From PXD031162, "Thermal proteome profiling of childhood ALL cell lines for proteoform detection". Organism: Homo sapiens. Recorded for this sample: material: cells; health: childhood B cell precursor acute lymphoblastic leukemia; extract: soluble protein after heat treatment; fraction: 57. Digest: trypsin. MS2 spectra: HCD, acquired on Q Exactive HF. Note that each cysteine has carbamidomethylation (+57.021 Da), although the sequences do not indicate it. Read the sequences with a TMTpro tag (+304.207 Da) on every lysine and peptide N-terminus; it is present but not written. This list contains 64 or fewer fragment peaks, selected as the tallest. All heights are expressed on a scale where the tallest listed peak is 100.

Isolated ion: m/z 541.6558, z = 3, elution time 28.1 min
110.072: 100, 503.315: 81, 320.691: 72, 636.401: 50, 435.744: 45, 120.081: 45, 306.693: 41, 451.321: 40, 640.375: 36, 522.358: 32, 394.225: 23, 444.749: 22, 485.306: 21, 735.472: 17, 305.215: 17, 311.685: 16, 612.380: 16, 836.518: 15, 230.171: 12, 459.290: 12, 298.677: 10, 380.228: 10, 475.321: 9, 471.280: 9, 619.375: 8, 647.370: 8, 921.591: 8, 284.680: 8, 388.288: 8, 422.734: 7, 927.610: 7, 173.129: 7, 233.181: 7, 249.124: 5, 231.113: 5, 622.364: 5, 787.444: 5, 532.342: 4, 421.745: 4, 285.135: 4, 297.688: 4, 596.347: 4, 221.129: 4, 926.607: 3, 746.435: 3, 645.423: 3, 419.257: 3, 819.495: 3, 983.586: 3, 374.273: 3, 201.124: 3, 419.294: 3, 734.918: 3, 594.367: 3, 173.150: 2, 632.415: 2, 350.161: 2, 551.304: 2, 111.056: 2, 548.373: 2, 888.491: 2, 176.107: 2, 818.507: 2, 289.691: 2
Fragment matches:
451.321: y1 +K
522.358: y2 +A
636.401: y3 +N
735.472: y4 +V
836.518: y5 +T
983.586: y6 +F
503.315: b2 +PT
640.375: b3 +H
320.691: b3++
787.444: b4 +F
394.225: b4++
888.491: b5 +T
444.749: b5++
551.304: b7++ +VN
619.375: y3-NH3
818.507: y5-H2O
819.495: y5-NH3
485.306: b2-H2O
622.364: b3-H2O
311.685: b3-H2O++
435.744: b5-H2O++
374.273: a1
475.321: a2
612.380: a3
173.129: internal TV-CO
201.124: internal TV
221.129: internal FT-CO
231.113: internal FT-H2O
249.124: internal FT
285.135: internal HF
110.072: Imm-H
120.081: Imm-F
305.215: intact tag
Call: PTHFTVNAK
Estimated confidence: 99%
Other possibilities: none close
Molecular formula: C62[13C]14H121N15[15N]4O19
Theoretical neutral mass: 1621.9437 Da
Bonds covered: 7 of 8
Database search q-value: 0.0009
Protein: Filamin-A (FLNA, P21333)
Precursor neutral mass: 1621.946 Da